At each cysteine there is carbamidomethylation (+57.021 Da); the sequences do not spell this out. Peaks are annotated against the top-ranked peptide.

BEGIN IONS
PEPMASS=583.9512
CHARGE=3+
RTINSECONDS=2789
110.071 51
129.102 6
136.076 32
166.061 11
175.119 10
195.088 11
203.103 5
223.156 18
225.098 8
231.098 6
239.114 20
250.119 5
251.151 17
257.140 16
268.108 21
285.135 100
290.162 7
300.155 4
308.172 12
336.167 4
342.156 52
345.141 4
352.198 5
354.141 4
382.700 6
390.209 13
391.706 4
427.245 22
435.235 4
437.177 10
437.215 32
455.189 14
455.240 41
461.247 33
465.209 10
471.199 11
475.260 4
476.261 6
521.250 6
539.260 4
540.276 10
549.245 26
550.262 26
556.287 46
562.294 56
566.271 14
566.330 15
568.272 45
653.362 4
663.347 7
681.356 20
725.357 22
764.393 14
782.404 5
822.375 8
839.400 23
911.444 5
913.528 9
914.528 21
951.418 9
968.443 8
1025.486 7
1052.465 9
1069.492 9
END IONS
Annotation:
mz,ion
562.294,y5
110.071,immonium H
568.272,b5
461.247,y4
136.076,immonium Y
550.262,b5-H2O
839.400,y7
725.357,y6
681.356,b6
764.393,b7-H2O
455.189,b4
390.209,y3
540.276,a5
437.177,b4-H2O
175.119,y1
1052.465,y9-NH3
1069.492,y9
951.418,y8-NH3
968.443,y8
822.375,y7-NH3
225.098,b2
1025.486,b9
663.347,b6-H2O
231.098,ET internal
382.700,b7-H2O 2+
203.103,ET-CO internal
911.444,b8
782.404,b7
354.141,b3
391.706,b7 2+
345.141,TEN internal
653.362,a6
Peptide: HSETIITENYTASQR
Assignment confidence: 99%
Also possible: n/a
Modified residues: none
Molecular formula: C73H116N22O28
Monoisotopic mass: 1748.8329 Da
Precursor error: -0.7 ppm
Explained intensity: 46%
Bonds covered: 12 of 14
Protein: Gamma-glutamyl phosphate reductase (proA, A0A857DIY0)
Protein positions: 340-354
Taxon: Dehalobacter restrictus
Neutral mass: 1748.832 Da
Stretches of unproven order: H1-S2, S13-Q14

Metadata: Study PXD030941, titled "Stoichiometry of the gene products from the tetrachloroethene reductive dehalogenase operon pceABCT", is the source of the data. Organism of origin: Dehalobacter restrictus. Digestion protease: trypsin. Setup: Orbitrap Exploris 480, HCD.